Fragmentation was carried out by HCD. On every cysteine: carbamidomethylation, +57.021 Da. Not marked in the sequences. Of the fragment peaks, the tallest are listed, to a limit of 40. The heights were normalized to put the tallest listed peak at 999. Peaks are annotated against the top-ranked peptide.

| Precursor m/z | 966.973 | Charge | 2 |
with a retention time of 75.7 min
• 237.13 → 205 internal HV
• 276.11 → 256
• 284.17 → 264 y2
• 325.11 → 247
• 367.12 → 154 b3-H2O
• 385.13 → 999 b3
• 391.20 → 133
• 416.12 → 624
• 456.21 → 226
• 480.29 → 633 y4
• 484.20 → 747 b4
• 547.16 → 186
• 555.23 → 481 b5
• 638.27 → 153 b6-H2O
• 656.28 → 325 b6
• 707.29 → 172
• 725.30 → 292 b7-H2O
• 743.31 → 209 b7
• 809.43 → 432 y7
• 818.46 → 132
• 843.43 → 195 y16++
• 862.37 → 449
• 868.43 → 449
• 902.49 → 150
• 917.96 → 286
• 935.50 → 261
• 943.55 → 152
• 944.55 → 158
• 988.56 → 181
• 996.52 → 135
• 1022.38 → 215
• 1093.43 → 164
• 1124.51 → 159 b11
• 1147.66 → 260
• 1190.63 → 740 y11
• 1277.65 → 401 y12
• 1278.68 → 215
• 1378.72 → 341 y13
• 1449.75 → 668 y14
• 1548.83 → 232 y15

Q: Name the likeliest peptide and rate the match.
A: SCHVATSPGLNPMTPVHK (confident)